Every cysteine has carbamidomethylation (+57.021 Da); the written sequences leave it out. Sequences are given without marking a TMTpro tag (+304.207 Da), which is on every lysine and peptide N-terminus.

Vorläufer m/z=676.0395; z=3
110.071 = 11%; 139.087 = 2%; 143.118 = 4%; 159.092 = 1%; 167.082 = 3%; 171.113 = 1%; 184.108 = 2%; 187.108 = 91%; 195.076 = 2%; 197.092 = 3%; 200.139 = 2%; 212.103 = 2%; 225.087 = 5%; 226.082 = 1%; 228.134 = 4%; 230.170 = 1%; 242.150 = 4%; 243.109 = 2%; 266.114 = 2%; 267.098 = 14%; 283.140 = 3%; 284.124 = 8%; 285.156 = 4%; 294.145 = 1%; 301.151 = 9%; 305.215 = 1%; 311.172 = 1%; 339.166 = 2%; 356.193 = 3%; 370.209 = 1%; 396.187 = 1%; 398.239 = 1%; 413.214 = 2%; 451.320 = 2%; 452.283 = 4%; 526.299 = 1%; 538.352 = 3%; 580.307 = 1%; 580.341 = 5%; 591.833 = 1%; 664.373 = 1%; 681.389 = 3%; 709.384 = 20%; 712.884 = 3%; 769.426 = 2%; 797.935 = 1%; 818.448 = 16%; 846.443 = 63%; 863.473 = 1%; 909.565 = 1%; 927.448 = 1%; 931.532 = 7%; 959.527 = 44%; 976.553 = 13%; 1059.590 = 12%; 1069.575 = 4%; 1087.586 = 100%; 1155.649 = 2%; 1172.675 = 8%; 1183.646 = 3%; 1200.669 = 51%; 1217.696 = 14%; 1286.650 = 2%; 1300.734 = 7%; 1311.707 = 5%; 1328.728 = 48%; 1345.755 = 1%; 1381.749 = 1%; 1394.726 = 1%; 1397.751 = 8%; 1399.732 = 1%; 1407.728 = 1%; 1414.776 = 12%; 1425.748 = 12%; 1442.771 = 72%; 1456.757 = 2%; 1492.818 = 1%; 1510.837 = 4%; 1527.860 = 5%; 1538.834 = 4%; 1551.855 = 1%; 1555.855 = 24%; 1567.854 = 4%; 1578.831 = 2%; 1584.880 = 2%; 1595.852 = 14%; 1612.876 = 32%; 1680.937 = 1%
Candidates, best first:
- FQEHLQLQNLGINPA [0.99]
Modifications: only the fixed ones
Elemental formula: C85[13C]7H145N23[15N]2O26
Calculated monoisotopic mass: 2025.0968 Da
Precursor error: -0.1 ppm
Explained intensity: 87%
Cleavages seen: 13 of 14
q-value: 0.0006
Species: Rattus norvegicus
Precursor neutral mass: 2025.097 Da
Peptide ends: one end was not made by the enzyme
Order not shown by the fragments: P14-A15
Fragment annotation: y2 (187.11), y3 (301.15), b1 (452.28), b2 (580.34), b3 (709.38), b4 (846.44), b5 (959.53), b6 (1087.59), b7 (1200.67), b8 (1328.73), b9 (1442.77), b10 (1555.86), b11 (1612.88), y3-18 (283.14), y3-17 (284.12), b6-18 (1069.58), b7-17 (1183.65), b7-18^2 (591.83), b8-17 (1311.71), b9-17 (1425.75), b9-18^2 (712.88), b10-17 (1538.83), b10-18^2 (769.43), b11-17 (1595.85), b11-18^2 (797.94), a3 (681.39), a4 (818.45), a5 (931.53), a6 (1059.59), a7 (1172.68), a8 (1300.73), a9 (1414.78), a10 (1527.86), a11 (1584.88), internal LG-28 (143.12), internal LG (171.11), internal NP-28 (184.11), internal NL-28 (200.14), internal NP (212.10), internal NL (228.13), internal LQ (242.15), internal QN (243.11), internal NLG (285.16), internal LQN (356.19), internal QLQ (370.21), internal NLGI (398.24), internal QNLG (413.21), immonium H (110.07), whole tag (305.22)

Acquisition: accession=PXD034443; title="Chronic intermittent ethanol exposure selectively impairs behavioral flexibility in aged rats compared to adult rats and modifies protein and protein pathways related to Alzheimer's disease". Species: Rattus norvegicus. Conditions of this sample: material: hippocampus; time: young adult (8 weeks old at start); tmt mix: ethanol gavage and water gavage rats; fraction: 6. The sample was digested using trypsin. Data acquired on Q Exactive HF.